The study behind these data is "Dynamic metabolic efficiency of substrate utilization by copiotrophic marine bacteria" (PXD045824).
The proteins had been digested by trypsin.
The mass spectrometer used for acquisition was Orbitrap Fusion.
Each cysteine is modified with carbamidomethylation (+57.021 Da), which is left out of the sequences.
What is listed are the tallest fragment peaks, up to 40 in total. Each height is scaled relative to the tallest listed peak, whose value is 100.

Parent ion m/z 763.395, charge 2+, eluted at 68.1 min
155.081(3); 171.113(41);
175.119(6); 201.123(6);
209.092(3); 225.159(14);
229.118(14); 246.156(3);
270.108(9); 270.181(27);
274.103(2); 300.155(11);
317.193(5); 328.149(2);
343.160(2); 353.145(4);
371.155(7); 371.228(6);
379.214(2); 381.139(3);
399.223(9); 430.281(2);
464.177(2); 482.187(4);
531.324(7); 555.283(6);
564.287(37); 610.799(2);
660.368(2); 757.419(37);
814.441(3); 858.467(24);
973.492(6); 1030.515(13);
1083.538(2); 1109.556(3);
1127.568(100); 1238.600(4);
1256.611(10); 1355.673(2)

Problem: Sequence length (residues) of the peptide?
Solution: Residue count: 15.

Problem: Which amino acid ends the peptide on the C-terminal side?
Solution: Residue: arginine (R).

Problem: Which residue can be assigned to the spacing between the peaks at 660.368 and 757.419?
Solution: The gap amounts to 97.051; the matching residue is proline (P) at residue mass 97.053.

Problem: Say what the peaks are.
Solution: [(175.119, "y1"), (246.156, "y2"), (317.193, "y3"), (430.281, "y4"), (531.324, "y5"), (660.368, "y6"), (757.419, "y7"), (379.214, "y7(2+)"), (858.467, "y8"), (973.492, "y9"), (1030.515, "y10"), (1127.568, "y11"), (564.287, "y11(2+)"), (1256.611, "y12"), (1355.673, "y13"), (171.113, "b2"), (270.181, "b3"), (399.223, "b4"), (1109.556, "y11-H2O"), (555.283, "y11-H2O(2+)"), (1238.600, "y12-H2O"), (371.228, "a4"), (155.081, "int PG"), (201.123, "int VE-CO"), (229.118, "int VE"), (270.108, "int PGD"), (274.103, "int GDT"), (300.155, "int AVE"), (328.149, "int TPE"), (371.155, "int PGDT")]

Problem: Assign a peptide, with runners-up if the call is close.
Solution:
  VAVEPGDTPETLAAR | 0.99

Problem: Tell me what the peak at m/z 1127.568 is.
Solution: Identity of m/z 1127.568: y11 - the last 11 residues (PGDTPETLAAR), charge 1+.

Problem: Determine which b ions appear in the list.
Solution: b2, b3 and b4.

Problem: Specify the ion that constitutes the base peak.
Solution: The ion y11 accounts for m/z 1127.568: the last 11 residues (PGDTPETLAAR), charge 1+.